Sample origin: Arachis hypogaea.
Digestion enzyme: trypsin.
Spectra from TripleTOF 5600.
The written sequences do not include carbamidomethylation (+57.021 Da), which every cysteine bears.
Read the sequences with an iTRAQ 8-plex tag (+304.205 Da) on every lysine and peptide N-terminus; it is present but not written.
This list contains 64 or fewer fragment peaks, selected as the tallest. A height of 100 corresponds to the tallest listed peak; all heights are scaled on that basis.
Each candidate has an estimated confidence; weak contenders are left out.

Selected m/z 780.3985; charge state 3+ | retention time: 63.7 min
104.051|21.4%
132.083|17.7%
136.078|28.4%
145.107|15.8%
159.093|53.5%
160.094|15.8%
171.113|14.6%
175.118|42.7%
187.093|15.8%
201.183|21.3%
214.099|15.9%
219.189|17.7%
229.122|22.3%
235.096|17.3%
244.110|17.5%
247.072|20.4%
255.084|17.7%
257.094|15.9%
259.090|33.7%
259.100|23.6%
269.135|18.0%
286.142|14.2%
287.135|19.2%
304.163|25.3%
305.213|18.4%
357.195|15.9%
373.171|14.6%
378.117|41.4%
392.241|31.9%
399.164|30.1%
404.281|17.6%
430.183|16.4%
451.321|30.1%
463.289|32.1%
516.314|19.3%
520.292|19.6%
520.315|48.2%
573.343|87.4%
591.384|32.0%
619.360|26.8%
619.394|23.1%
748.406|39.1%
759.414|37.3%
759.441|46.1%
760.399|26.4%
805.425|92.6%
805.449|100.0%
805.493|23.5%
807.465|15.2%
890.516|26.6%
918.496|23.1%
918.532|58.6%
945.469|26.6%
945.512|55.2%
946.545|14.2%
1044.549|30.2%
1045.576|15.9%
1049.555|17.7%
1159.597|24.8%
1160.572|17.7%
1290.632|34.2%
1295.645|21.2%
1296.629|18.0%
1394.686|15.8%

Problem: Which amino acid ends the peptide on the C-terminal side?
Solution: The residue is arginine (R).

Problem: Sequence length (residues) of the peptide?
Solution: 18 residues long.

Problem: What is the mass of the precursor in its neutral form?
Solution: Neutral mass: 2338.174 Da; formula: (m/z − 1.00728) × 3.

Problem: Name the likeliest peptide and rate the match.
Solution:
1) SAGVEGIMMDVWWGLVER, confident, 99%

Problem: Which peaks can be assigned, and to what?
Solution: 104.051 (imm. M) | 159.093 (imm. W) | 160.094 (imm. W iso1) | 171.113 (internal-GI) | 175.118 (y1) | 287.135 (y2-NH3) | 304.163 (y2) | 305.213 (cleaved tag) | 378.117 (internal-MMD) | 392.241 (b1) | 463.289 (b2) | 516.314 (y4) | 573.343 (y5) | 619.360 (b4) | 748.406 (b5) | 759.414 (y6) | 805.425 (b6) | 918.532 (b7) | 945.512 (y7) | 1044.549 (y8) | 1049.555 (b8) | 1159.597 (y9) | 1290.632 (y10) | 1295.645 (b10) | 1394.686 (b11)

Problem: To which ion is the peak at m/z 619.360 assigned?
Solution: The ion at m/z 619.360 is b4, corresponding to the first 4 residues (SAGV), charge 1+.

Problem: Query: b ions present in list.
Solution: b1, b2, b4, b5, b6, b7, b8, b10 and b11.

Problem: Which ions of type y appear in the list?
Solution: y1, y2, y4, y5, y6, y7, y8, y9 and y10.